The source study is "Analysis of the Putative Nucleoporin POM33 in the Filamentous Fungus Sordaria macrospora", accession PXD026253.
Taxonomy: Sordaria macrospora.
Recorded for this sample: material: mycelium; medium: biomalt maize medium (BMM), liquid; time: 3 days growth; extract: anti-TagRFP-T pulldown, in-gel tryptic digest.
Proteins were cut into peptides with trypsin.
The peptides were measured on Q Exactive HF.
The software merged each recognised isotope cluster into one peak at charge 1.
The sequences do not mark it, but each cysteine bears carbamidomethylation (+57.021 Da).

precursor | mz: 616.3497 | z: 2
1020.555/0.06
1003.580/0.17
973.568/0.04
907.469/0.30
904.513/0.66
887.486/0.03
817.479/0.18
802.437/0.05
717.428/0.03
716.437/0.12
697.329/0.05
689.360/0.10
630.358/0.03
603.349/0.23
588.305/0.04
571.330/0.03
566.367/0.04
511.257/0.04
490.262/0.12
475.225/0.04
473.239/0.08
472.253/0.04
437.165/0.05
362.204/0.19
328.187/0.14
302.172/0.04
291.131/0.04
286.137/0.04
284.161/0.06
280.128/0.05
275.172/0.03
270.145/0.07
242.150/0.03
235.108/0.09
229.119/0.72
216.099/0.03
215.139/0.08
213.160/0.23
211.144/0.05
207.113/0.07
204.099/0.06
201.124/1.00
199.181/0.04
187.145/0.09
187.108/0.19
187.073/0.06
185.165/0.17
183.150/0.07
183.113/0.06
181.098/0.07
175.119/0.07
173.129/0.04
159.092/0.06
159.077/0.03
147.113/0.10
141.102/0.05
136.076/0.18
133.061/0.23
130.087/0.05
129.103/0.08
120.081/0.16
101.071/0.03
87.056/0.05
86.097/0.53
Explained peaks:
147.113	y1 +K
275.172	y2 +Q
362.204	y3 +S
490.262	y4 +Q
603.349	y5 +L
716.437	y6 +L
817.479	y7 +T
904.513	y8 +S
1003.580	y9 +V
229.119	b2 +DL
328.187	b3 +V
129.103	y1-18
130.087	y1-17
472.253	y4-18
473.239	y4-17
887.486	y8-17
201.124	a2
185.165	internal LV-28
187.108	internal VS
187.145	internal TL-28
213.160	internal LV
215.139	internal TL
216.099	internal QS
242.150	internal LQ
284.161	internal STL-18
302.172	internal STL
86.097	imm L/I
101.071	imm Q
Best candidate: DLVSTLLQSQK - high, 99%
PTMs: none
Monoisotopic mass: 1230.6820 Da
Precursor mass error: +2.3 ppm
Matched intensity: 68%
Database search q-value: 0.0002
Source protein: Sec20 C-terminal domain-containing protein (SMACR_00227, A0A8S9A6P4)
Location: 283-293
Protein's organism: Sordaria macrospora
Precursor neutral mass: 1230.685 Da